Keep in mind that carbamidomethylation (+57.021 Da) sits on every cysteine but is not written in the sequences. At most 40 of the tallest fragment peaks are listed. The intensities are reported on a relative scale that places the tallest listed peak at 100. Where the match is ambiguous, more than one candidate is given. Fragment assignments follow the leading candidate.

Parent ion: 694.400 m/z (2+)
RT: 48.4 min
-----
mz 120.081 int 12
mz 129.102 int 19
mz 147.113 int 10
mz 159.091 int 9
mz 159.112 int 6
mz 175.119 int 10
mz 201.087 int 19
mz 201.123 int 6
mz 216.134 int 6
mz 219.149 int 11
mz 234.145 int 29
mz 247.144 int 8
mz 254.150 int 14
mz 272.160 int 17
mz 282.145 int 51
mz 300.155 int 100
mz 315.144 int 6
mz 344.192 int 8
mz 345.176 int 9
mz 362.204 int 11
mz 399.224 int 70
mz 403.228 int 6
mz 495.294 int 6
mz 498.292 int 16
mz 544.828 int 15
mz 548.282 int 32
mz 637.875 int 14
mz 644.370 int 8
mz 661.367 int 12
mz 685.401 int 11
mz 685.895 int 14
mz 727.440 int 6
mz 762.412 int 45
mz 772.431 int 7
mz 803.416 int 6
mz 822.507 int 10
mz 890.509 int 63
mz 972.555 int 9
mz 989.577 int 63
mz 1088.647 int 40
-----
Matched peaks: y1 at 147.11, y2 at 234.15, y3 at 362.20, y4 at 548.28, y5 at 661.37, y6 at 762.41, y7 at 890.51, y8 at 989.58, y8 2+ at 495.29, y9 at 1088.65, y9 2+ at 544.83, y11 2+ at 637.88, b2 at 201.09, b3 at 300.16, b4 at 399.22, b5 at 498.29, b7 at 727.44, y1-H2O at 129.10, y2-H2O at 216.13, y3-H2O at 344.19, y3-NH3 at 345.18, y8-NH3 at 972.56, b3-H2O at 282.15, b8-H2O at 822.51, a3 at 272.16, parent-H2O 2+ at 685.40, WQ internal at 315.14, imm(W) at 159.09
Suggested sequence: (ac)-ASVVVKTIWQSK
Estimated probability: 0.99
Mods: acetylation on the N-terminus
Monoisotopic mass: 1386.7871 Da
Bonds covered: 11 of 11

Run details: Sample from Homo sapiens. Protease: trypsin. Tandem mass spectra were obtained by HCD.